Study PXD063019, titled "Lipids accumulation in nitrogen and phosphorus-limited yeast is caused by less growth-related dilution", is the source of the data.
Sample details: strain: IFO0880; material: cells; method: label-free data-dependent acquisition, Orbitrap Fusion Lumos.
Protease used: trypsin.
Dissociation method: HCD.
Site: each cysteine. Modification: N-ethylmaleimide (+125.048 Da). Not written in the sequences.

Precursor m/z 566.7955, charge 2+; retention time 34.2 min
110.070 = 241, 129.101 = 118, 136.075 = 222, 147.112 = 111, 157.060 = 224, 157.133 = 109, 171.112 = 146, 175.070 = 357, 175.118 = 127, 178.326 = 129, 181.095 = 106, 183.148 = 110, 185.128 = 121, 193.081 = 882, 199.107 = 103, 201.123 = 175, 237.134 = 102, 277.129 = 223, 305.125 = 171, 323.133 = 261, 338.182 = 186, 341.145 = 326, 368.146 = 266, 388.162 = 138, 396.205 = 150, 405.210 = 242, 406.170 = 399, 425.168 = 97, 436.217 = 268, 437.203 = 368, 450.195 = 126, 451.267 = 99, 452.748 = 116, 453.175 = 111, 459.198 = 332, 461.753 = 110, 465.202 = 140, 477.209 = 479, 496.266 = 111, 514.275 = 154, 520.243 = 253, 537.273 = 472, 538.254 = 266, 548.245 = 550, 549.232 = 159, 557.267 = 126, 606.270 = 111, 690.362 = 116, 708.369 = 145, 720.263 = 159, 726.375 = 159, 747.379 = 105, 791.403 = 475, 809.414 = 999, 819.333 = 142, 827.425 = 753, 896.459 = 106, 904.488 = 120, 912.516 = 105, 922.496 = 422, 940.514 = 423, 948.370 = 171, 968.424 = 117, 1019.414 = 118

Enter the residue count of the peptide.
11 amino acid residues.

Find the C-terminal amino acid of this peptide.
Serine, symbol S.

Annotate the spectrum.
[(193.081, "y2 +SS"), (201.123, "b2 +LS"), (338.182, "b3 +H"), (451.267, "b4 +L"), (726.375, "b7 +SST"), (827.425, "b8 +T"), (940.514, "b9 +L"), (514.275, "b10^2+ +S"), (175.070, "y2-18"), (708.369, "b7-18"), (809.414, "b8-18"), (405.210, "b8-18^2+"), (922.496, "b9-18"), (461.753, "b9-18^2+"), (912.516, "a9"), (110.070, "imm(H)")]

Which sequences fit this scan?
LSHLSSTTLSS
Confidence: secure, 99%

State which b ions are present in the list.
b2, b3, b4, b7, b8, b9 and b10.

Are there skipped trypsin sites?
No missed sites.